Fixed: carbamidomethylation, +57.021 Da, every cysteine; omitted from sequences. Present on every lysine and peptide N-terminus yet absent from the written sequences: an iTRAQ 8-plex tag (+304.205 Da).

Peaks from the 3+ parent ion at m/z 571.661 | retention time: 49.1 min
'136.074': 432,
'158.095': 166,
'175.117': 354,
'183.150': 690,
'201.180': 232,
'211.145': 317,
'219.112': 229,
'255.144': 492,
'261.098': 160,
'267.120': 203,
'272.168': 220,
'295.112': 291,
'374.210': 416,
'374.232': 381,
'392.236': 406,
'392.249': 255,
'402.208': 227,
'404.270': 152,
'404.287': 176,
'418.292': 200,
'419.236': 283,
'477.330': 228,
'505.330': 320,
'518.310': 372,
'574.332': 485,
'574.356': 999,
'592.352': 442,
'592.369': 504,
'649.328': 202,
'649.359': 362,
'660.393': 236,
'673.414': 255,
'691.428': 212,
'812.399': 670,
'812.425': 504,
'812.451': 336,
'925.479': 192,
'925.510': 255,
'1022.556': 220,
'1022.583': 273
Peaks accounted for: Y immonium at 136.074, y(1)-17 at 158.095, y(1) at 175.117, PI-28 internal at 183.150, PI internal at 211.145, y(2)-17 at 255.144, YM-28 internal at 267.120, y(2) at 272.168, YM internal at 295.112, PIY internal at 374.210, b(1) at 392.249, y(3)-17 at 402.208, y(3) at 419.236, a(2) at 477.330, b(2) at 505.330, y(4) at 518.310, b(3)-18 at 574.356, b(3) at 592.369, y(5) at 649.359, b(4)-18 at 673.414, b(4) at 691.428, y(6) at 812.425, y(7) at 925.510, y(8) at 1022.556
Assignment: SLSVPIYMVFPR, confident, 99%
Modifications: only the fixed ones; Formula: C74[13C]7H129N18[15N]O19S; Cleavages seen: 11 of 11; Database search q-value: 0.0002; From protein: VPS26 endosomal protein sorting factor C (VPS26C, A0ABI7Y4C7); Residues the ladder does not order: none

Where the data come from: Sample: Felis catus. Experimental condition: time: 7 days post-infection. The proteins were cleaved with trypsin. The data come from TripleTOF 5600.